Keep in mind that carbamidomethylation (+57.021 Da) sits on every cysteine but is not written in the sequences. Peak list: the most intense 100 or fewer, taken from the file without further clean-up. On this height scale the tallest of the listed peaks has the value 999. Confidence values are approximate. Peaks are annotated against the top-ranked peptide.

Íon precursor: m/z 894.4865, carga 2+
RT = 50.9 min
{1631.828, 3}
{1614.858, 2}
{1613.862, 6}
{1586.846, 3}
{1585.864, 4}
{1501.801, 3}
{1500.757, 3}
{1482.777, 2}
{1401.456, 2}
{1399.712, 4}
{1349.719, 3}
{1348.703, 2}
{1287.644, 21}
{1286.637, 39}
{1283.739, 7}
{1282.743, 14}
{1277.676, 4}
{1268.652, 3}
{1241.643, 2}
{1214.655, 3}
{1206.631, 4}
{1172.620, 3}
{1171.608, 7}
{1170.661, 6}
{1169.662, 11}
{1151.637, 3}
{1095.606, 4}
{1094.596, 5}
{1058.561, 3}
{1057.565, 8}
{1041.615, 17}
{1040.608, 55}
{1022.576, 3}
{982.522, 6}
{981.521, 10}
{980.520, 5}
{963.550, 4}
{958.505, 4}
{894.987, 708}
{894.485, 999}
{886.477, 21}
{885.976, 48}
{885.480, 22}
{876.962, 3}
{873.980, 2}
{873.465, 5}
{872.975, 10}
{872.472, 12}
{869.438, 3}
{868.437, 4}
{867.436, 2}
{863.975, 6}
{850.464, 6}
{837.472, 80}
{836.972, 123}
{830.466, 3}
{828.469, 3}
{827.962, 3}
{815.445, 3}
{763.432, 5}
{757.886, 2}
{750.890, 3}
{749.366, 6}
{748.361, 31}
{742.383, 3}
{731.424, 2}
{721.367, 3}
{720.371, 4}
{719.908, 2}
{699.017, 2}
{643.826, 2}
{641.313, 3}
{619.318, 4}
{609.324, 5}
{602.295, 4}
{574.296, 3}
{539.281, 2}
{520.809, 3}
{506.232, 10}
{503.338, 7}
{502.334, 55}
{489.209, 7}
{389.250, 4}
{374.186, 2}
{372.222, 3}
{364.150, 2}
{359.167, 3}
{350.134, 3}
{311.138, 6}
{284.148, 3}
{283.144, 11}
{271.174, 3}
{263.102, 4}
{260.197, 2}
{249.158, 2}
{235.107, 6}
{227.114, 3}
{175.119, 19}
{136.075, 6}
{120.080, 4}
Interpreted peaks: y1 = 175.119, y3 = 389.250, y4 = 502.334, y7 = 830.466, y9 = 1040.608, y9++ = 520.809, y10 = 1169.662, y11 = 1282.743, y12++ = 719.908, y13++ = 763.432, y14++ = 836.972, b2 = 263.102, b3 = 350.134, b4 = 506.232, b5 = 619.318, b6 = 748.361, b8 = 958.505, b9 = 1057.565, b10 = 1171.608, b11 = 1286.637, b11++ = 643.826, b12 = 1399.712, b13 = 1500.757, b13++ = 750.890, b14 = 1613.862, y2-NH3 = 271.174, y3-NH3 = 372.222, y10-H2O = 1151.637, y14-H2O++ = 827.962, b4-NH3 = 489.209, b5-NH3 = 602.295, b13-H2O = 1482.777, b13-NH3++ = 742.383, a2 = 235.107, a6 = 720.371, a14 = 1585.864, precursor-H2O++ = 885.480, precursor-NH3++ = 885.976, precursor++ = 894.485, internal-PLVND = 539.281, immonium F = 120.080, y4 isotope = 503.338, b6 isotope = 749.366, y14-H2O++ isotope = 828.469, y14++ isotope = 837.472, precursor-NH3++ isotope = 886.477, precursor++ isotope = 894.987, y9 isotope = 1041.615, b9 isotope = 1058.561, y10 isotope = 1170.661, b10 isotope = 1172.620, y11 isotope = 1283.739, b11 isotope = 1287.644, b14 isotope = 1614.858
Peptide call: DFSRLEPLVNDLTLR, firm
Modifications: none
Elemental formula: C79H130N22O25

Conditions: Recorded for this sample: run type: standard. The data were collected using HCD fragmentation. The sample consists of synthetic peptides.